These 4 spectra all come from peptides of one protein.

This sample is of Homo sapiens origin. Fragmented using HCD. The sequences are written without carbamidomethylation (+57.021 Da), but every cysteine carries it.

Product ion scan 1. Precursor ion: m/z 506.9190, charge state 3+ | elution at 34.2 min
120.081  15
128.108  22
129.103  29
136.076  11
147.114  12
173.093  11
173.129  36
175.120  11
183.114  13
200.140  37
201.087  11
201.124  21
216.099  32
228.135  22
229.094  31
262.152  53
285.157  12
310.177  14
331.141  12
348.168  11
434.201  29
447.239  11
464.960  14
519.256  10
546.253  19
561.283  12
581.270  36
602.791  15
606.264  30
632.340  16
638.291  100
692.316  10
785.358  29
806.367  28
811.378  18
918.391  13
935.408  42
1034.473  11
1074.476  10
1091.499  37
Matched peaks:
y1 147.114
y2 310.177
y3 447.239
y4 561.283
y5 692.316
y6 806.367
y7 935.408
y8 1034.473
y9 1091.499
y9(2+) 546.253
y10(2+) 602.791
b2 201.124
y1-H2O 129.103
y7-NH3 918.391
y9-NH3 1074.476
b2-H2O 183.114
a2 173.129
int(NLG) 285.157
imm. Y 136.076
Sequence: VTNLGVENMNHYK
Probability: 99%
Alternatives: nothing close

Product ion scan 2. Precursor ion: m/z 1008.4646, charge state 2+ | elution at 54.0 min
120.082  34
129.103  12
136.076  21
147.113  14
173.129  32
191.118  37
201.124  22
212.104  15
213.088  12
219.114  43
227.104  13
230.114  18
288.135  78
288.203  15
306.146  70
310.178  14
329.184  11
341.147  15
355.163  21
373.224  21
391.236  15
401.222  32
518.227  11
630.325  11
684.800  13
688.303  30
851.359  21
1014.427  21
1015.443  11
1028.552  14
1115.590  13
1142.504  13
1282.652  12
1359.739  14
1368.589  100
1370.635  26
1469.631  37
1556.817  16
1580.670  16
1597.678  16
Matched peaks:
y5 688.303
y6 851.359
y7 1014.427
y8 1142.504
y10 1368.589
y10(2+) 684.800
y11 1469.631
y12 1597.678
b2 219.114
b3 306.146
y2-NH3 201.124
y12-NH3 1580.670
b3-H2O 288.135
b4-H2O 401.222
b6-H2O 630.325
a2 191.118
int(QT-H2O) 212.104
int(PE) 227.104
int(QT) 230.114
imm. F 120.082
imm. Y 136.076
Sequence: AFSIQTPEQYYFCYKA
Probability: 99%
Alternatives: nothing close

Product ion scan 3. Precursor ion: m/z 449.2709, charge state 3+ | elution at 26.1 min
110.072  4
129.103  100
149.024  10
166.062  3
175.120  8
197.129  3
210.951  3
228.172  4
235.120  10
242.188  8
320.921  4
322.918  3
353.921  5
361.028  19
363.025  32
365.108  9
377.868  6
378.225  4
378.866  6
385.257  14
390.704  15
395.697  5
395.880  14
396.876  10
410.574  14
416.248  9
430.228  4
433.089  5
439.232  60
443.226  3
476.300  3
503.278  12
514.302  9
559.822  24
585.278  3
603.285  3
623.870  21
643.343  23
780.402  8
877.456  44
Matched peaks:
y1 175.120
y3 385.257
y4 514.302
y5 643.343
y6 780.402
y6(2+) 390.704
y7 877.456
y7(2+) 439.232
y8(2+) 503.278
y9(2+) 559.822
y10(2+) 623.870
y10(3+) 416.248
b2 228.172
y7-H2O(2+) 430.228
int(PH) 235.120
int(KL) 242.188
int(LKPH) 476.300
imm. H 110.072
Sequence: VKLKPHEEPLR
Probability: 99%
Alternatives: nothing close

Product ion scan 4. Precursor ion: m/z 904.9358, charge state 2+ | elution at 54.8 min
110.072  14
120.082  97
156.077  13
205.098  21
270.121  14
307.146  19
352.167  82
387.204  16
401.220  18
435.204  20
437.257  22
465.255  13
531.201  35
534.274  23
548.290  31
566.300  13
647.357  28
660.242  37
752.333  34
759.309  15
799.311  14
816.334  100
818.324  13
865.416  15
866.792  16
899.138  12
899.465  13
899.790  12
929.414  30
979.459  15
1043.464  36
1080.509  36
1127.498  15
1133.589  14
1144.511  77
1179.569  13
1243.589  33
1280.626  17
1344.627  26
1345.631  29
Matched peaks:
y1 156.077
y2 270.121
y4 531.201
y5 660.242
y6 759.309
y7 816.334
y8 929.414
y9 1043.464
y10 1144.511
y11 1243.589
y12 1344.627
b2 205.098
b3 352.167
b4 465.255
b5 566.300
y7-CH4SO 752.333
y7-NH3 799.311
y8-CH4SO 865.416
y9-CH4SO 979.459
y10-CH4SO 1080.509
y12-CH4SO 1280.626
b5-H2O 548.290
b6-H2O 647.357
a4 437.257
imm. H 110.072
imm. F 120.082
y12 13C 1345.631
Sequence: FGFLTVTNLGVENM[Oxidation]NH
Probability: 99%
Alternatives: nothing close

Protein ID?
Tyrosine-protein phosphatase non-receptor type 9 (PTPN9, P43378).

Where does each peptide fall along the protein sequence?
VKLKPHEEPLR (78-88), FGFLTVTNLGVENMNH (426-441), VTNLGVENMNHYK (431-443), AFSIQTPEQYYFCYKA (555-570).

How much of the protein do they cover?
Together they cover 45 out of 593 residues (8%).